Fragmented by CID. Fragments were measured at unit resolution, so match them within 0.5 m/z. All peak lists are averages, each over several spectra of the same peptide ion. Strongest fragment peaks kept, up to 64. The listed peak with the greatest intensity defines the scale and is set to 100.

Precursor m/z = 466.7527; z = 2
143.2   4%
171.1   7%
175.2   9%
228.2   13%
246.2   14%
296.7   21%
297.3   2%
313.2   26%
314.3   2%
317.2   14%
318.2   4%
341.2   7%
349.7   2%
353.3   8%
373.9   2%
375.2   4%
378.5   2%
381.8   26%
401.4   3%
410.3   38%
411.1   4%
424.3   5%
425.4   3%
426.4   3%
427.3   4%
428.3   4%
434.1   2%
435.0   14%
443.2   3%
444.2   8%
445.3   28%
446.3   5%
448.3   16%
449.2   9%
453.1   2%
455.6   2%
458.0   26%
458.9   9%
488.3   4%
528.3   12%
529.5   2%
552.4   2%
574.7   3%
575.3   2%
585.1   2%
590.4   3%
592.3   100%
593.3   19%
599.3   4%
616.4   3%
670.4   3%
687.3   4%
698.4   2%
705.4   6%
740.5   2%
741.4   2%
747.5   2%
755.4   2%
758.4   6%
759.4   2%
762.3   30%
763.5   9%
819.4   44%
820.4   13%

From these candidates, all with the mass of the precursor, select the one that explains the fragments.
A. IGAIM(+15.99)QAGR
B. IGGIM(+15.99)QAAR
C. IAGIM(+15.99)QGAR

Result: B, IGGIM(+15.99)QAAR. The counts of b and y ions that match are 7 for A, 19 for B and 6 for C.

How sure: 99%
Annotated peaks: a2 at 143.2, b2 at 171.1, y1 at 175.2, b3 or y2-H2O at 228.2, y2 at 246.2, y5²⁺ at 296.7, a4 at 313.2, y3 at 317.2, b4 at 341.2, y7²⁺ at 381.8, y8²⁺ at 410.3, y4-H2O at 427.3, y4-NH3 at 428.3, y4 at 445.3, y4+i at 446.3, parent-H2O²⁺ at 458.0, b5 at 488.3, y5-NH3 at 575.3, y5 at 592.3, y5+i at 593.3, b6-NH3 at 599.3, b6 at 616.4, b7-NH3 at 670.4, y6 at 705.4, b8 at 758.4, b8+i at 759.4, y7 at 762.3, y8 at 819.4, y8+i at 820.4